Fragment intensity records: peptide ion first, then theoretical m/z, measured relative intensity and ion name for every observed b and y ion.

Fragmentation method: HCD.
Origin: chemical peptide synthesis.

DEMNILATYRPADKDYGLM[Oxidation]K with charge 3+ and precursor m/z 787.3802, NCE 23
m/z 1153.556 (I 1) <y(10)>
m/z 1058.532 (I 3) <y(18) 2+>
m/z 993.012 (I 7) <y(17) 2+>
m/z 935.990 (I 5) <y(16) 2+>
m/z 879.448 (I 22) <y(15) 2+>
m/z 870.439 (I 1) <y(7)>
m/z 867.412 (I 1) <b(15) 2+>
m/z 822.906 (I 14) <y(14) 2+>
m/z 787.388 (I 100) <y(13) 2+>
m/z 736.864 (I 2) <y(12) 2+>
m/z 716.328 (I 2) <b(6)>
m/z 688.337 (I 1) <b(12) 2+>
m/z 655.332 (I 1) <y(11) 2+>
m/z 627.317 (I 1) <y(5)>
m/z 603.244 (I 6) <b(5)>
m/z 577.282 (I 1) <y(10) 2+>
m/z 490.160 (I 6) <b(4)>
m/z 435.723 (I 1) <y(7) 2+>
m/z 376.117 (I 2) <b(3)>
m/z 294.148 (I 1) <y(2)>
m/z 245.077 (I 10) <b(2)>
m/z 147.113 (I 1) <y(1)>

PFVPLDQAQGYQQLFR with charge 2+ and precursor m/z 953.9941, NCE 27
m/z 1662.860 (I 3) <y(14)>
m/z 1563.791 (I 64) <y(13)>
m/z 1466.739 (I 4) <y(12)>
m/z 1353.655 (I 12) <y(11)>
m/z 1238.628 (I 14) <y(10)>
m/z 1110.569 (I 12) <y(9)>
m/z 1039.532 (I 11) <y(8)>
m/z 996.515 (I 3) <b(9)>
m/z 911.473 (I 16) <y(7)>
m/z 868.456 (I 2) <b(8)>
m/z 854.452 (I 3) <y(6)>
m/z 831.934 (I 19) <y(14) 2+>
m/z 797.419 (I 2) <b(7)>
m/z 782.399 (I 100) <y(13) 2+>
m/z 691.389 (I 5) <y(5)>
m/z 669.361 (I 5) <b(6)>
m/z 563.330 (I 4) <y(4)>
m/z 554.334 (I 3) <b(5)>
m/z 441.250 (I 2) <b(4)>
m/z 435.271 (I 4) <y(3)>
m/z 344.197 (I 40) <b(3)>
m/z 322.187 (I 5) <y(2)>
m/z 245.128 (I 75) <b(2)>
m/z 175.119 (I 4) <y(1)>

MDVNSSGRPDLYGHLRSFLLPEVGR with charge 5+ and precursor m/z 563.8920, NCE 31
m/z 1073.529 (I 10) <b(19) 2+>
m/z 1016.987 (I 9) <b(18) 2+>
m/z 985.036 (I 2) <y(17) 2+>
m/z 943.452 (I 4) <b(17) 2+>
m/z 936.510 (I 3) <y(16) 2+>
m/z 899.936 (I 1) <b(16) 2+>
m/z 824.103 (I 45) <y(22) 3+>
m/z 822.454 (I 3) <y(14) 2+>
m/z 786.089 (I 21) <y(21) 3+>
m/z 757.078 (I 13) <y(20) 3+>
m/z 740.923 (I 6) <y(13) 2+>
m/z 728.068 (I 2) <y(19) 3+>
m/z 716.021 (I 9) <b(19) 3+>
m/z 712.412 (I 3) <y(12) 2+>
m/z 678.327 (I 9) <b(18) 3+>
m/z 643.883 (I 2) <y(11) 2+>
m/z 624.676 (I 1) <y(16) 3+>
m/z 586.333 (I 1) <y(15) 3+>
m/z 557.304 (I 100) <y(5)>
m/z 475.277 (I 1) <y(12) 3+>
m/z 460.251 (I 21) <y(4)>
m/z 460.186 (I 1) <b(4)>
m/z 346.143 (I 6) <b(3)>
m/z 335.698 (I 2) <y(6) 2+>
m/z 331.209 (I 24) <y(3)>
m/z 279.156 (I 56) <y(5) 2+>
m/z 247.075 (I 26) <b(2)>
m/z 232.140 (I 4) <y(2)>
m/z 175.119 (I 7) <y(1)>

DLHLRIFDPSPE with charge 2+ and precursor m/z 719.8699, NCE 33
m/z 1194.627 (I 14) <b(10)>
m/z 1107.595 (I 1) <b(9)>
m/z 1073.563 (I 3) <y(9)>
m/z 1010.542 (I 39) <b(8)>
m/z 960.479 (I 3) <y(8)>
m/z 895.515 (I 8) <b(7)>
m/z 748.446 (I 3) <b(6)>
m/z 635.362 (I 4) <b(5)>
m/z 605.814 (I 1) <y(10) 2+>
m/z 597.817 (I 3) <b(10) 2+>
m/z 554.301 (I 3) <b(9) 2+>
m/z 544.225 (I 1) <y(5)>
m/z 505.775 (I 13) <b(8) 2+>
m/z 479.261 (I 1) <b(4)>
m/z 448.261 (I 2) <b(7) 2+>
m/z 429.198 (I 4) <y(4)>
m/z 374.727 (I 1) <b(6) 2+>
m/z 366.177 (I 8) <b(3)>
m/z 332.145 (I 5) <y(3)>
m/z 245.113 (I 100) <y(2)>
m/z 229.118 (I 1) <b(2)>
m/z 148.060 (I 4) <y(1)>

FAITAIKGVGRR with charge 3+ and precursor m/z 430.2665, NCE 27
m/z 856.548 (I 1) <y(8)>
m/z 785.510 (I 1) <y(7)>
m/z 672.426 (I 1) <y(6)>
m/z 571.362 (I 56) <y(11) 2+>
m/z 544.331 (I 3) <y(5)>
m/z 535.843 (I 100) <y(10) 2+>
m/z 487.310 (I 1) <y(4)>
m/z 479.301 (I 69) <y(9) 2+>
m/z 433.245 (I 1) <b(4)>
m/z 428.777 (I 15) <y(8) 2+>
m/z 393.259 (I 4) <y(7) 2+>
m/z 388.242 (I 1) <y(3)>
m/z 336.717 (I 2) <y(6) 2+>
m/z 332.197 (I 1) <b(3)>
m/z 272.669 (I 1) <y(5) 2+>
m/z 219.113 (I 19) <b(2)>
m/z 175.119 (I 4) <y(1)>

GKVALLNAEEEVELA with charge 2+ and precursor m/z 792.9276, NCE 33
m/z 1382.716 (I 65) <b(13)>
m/z 1253.674 (I 47) <b(12)>
m/z 1154.605 (I 87) <b(11)>
m/z 1025.563 (I 32) <b(10)>
m/z 896.520 (I 21) <b(9)>
m/z 767.477 (I 17) <b(8)>
m/z 696.440 (I 11) <b(7)>
m/z 691.862 (I 6) <b(13) 2+>
m/z 627.340 (I 7) <b(12) 2+>
m/z 582.397 (I 48) <b(6)>
m/z 577.806 (I 18) <b(11) 2+>
m/z 513.285 (I 9) <b(10) 2+>
m/z 469.313 (I 43) <b(5)>
m/z 356.229 (I 19) <b(4)>
m/z 332.182 (I 7) <y(3)>
m/z 285.192 (I 9) <b(3)>
m/z 203.139 (I 100) <y(2)>
m/z 186.124 (I 26) <b(2)>

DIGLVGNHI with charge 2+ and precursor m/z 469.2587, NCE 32
m/z 709.399 (I 100) <y(7)>
m/z 652.378 (I 11) <y(6)>
m/z 539.294 (I 65) <y(5)>
m/z 498.292 (I 1) <b(5)>
m/z 440.225 (I 50) <y(4)>
m/z 411.745 (I 1) <y(8) 2+>
m/z 399.224 (I 10) <b(4)>
m/z 383.204 (I 11) <y(3)>
m/z 286.140 (I 80) <b(3)>
m/z 269.161 (I 63) <y(2)>
m/z 229.118 (I 55) <b(2)>
m/z 132.102 (I 10) <y(1)>

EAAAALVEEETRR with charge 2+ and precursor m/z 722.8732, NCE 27
m/z 1270.627 (I 44) <b(12)>
m/z 1102.585 (I 10) <y(9)>
m/z 1031.548 (I 14) <y(8)>
m/z 918.464 (I 16) <y(7)>
m/z 819.396 (I 41) <y(6)>
m/z 690.353 (I 32) <y(5)>
m/z 658.352 (I 64) <y(12) 2+>
m/z 626.351 (I 19) <b(7)>
m/z 622.833 (I 25) <y(11) 2+>
m/z 587.315 (I 15) <y(10) 2+>
m/z 561.310 (I 61) <y(4)>
m/z 551.796 (I 19) <y(9) 2+>
m/z 527.282 (I 31) <b(6)>
m/z 516.278 (I 30) <y(8) 2+>
m/z 432.268 (I 28) <y(3)>
m/z 414.198 (I 31) <b(5)>
m/z 343.161 (I 17) <b(4)>
m/z 272.124 (I 21) <b(3)>
m/z 201.087 (I 19) <b(2)>
m/z 175.119 (I 100) <y(1)>

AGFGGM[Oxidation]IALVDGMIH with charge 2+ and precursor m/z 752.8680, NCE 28
m/z 1229.602 (I 8) <y(12)>
m/z 1172.580 (I 10) <y(11)>
m/z 968.523 (I 23) <y(9)>
m/z 855.439 (I 49) <y(8)>
m/z 834.418 (I 10) <b(9)>
m/z 784.402 (I 36) <y(7)>
m/z 688.839 (I 12) <y(13) 2+>
m/z 671.318 (I 31) <y(6)>
m/z 650.297 (I 19) <b(7)>
m/z 572.250 (I 27) <y(5)>
m/z 537.213 (I 8) <b(6)>
m/z 457.223 (I 12) <y(4)>
m/z 269.161 (I 14) <y(2)>
m/z 156.077 (I 100) <y(1)>

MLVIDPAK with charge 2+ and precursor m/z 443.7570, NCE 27
m/z 755.466 (I 33) <y(7)>
m/z 642.382 (I 100) <y(6)>
m/z 572.311 (I 2) <b(5)>
m/z 543.314 (I 33) <y(5)>
m/z 430.230 (I 14) <y(4)>
m/z 344.200 (I 7) <b(3)>
m/z 321.695 (I 3) <y(6) 2+>
m/z 315.203 (I 59) <y(3)>
m/z 245.132 (I 50) <b(2)>
m/z 147.113 (I 6) <y(1)>

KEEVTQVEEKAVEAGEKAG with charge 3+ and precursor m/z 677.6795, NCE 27
m/z 1217.601 (I 8) <y(12)>
m/z 1200.611 (I 8) <b(10)>
m/z 1088.558 (I 8) <y(11)>
m/z 1072.516 (I 32) <b(9)>
m/z 959.516 (I 12) <y(10)>
m/z 951.968 (I 87) <y(18) 2+>
m/z 943.473 (I 84) <b(8)>
m/z 942.981 (I 40) <b(17) 2+>
m/z 887.447 (I 65) <y(17) 2+>
m/z 878.934 (I 100) <b(16) 2+>
m/z 831.421 (I 53) <y(9)>
m/z 822.926 (I 25) <y(16) 2+>
m/z 814.430 (I 66) <b(7)>
m/z 814.412 (I 66) <b(15) 2+>
m/z 785.902 (I 24) <b(14) 2+>
m/z 773.391 (I 39) <y(15) 2+>
m/z 760.384 (I 45) <y(8)>
m/z 750.383 (I 27) <b(13) 2+>
m/z 722.868 (I 8) <y(14) 2+>
m/z 715.362 (I 41) <b(6)>
m/z 685.862 (I 38) <b(12) 2+>
m/z 661.315 (I 53) <y(7)>
m/z 658.838 (I 9) <y(13) 2+>
m/z 636.328 (I 65) <b(11) 2+>
m/z 609.304 (I 12) <y(12) 2+>
m/z 600.809 (I 13) <b(10) 2+>
m/z 587.304 (I 20) <b(5)>
m/z 544.783 (I 30) <y(11) 2+>
m/z 532.273 (I 52) <y(6)>
m/z 486.256 (I 30) <b(4)>
m/z 480.261 (I 22) <y(10) 2+>
m/z 472.240 (I 5) <b(8) 2+>
m/z 461.235 (I 29) <y(5)>
m/z 407.719 (I 5) <b(7) 2+>
m/z 404.214 (I 7) <y(4)>
m/z 387.187 (I 12) <b(3)>
m/z 275.171 (I 46) <y(3)>
m/z 258.145 (I 25) <b(2)>
m/z 147.076 (I 23) <y(2)>

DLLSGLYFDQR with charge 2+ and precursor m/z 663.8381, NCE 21
m/z 1098.558 (I 20) <y(9)>
m/z 1024.499 (I 3) <b(9)>
m/z 985.474 (I 100) <y(8)>
m/z 909.472 (I 4) <b(8)>
m/z 898.442 (I 52) <y(7)>
m/z 841.420 (I 15) <y(6)>
m/z 762.403 (I 11) <b(7)>
m/z 728.336 (I 59) <y(5)>
m/z 599.340 (I 25) <b(6)>
m/z 565.273 (I 30) <y(4)>
m/z 549.783 (I 50) <y(9) 2+>
m/z 493.241 (I 6) <y(8) 2+>
m/z 486.256 (I 10) <b(5)>
m/z 449.725 (I 1) <y(7) 2+>
m/z 429.234 (I 20) <b(4)>
m/z 418.204 (I 10) <y(3)>
m/z 342.202 (I 37) <b(3)>
m/z 303.178 (I 12) <y(2)>
m/z 229.118 (I 56) <b(2)>
m/z 175.119 (I 3) <y(1)>

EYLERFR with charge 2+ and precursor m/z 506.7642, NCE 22
m/z 720.415 (I 2) <y(5)>
m/z 691.341 (I 4) <b(5)>
m/z 607.331 (I 3) <y(4)>
m/z 535.240 (I 5) <b(4)>
m/z 478.288 (I 14) <y(3)>
m/z 442.243 (I 100) <y(6) 2+>
m/z 406.197 (I 3) <b(3)>
m/z 360.711 (I 6) <y(5) 2+>
m/z 322.187 (I 10) <y(2)>
m/z 293.113 (I 11) <b(2)>
m/z 175.119 (I 19) <y(1)>

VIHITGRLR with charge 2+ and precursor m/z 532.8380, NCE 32
m/z 890.557 (I 5) <b(8)>
m/z 852.516 (I 8) <y(7)>
m/z 777.473 (I 5) <b(7)>
m/z 715.457 (I 20) <y(6)>
m/z 602.373 (I 24) <y(5)>
m/z 564.350 (I 1) <b(5)>
m/z 501.326 (I 4) <y(4)>
m/z 483.304 (I 21) <y(8) 2+>
m/z 463.303 (I 5) <b(4)>
m/z 426.762 (I 100) <y(7) 2+>
m/z 358.232 (I 2) <y(6) 2+>
m/z 350.219 (I 43) <b(3)>
m/z 288.203 (I 3) <y(2)>
m/z 213.160 (I 3) <b(2)>
m/z 175.119 (I 22) <y(1)>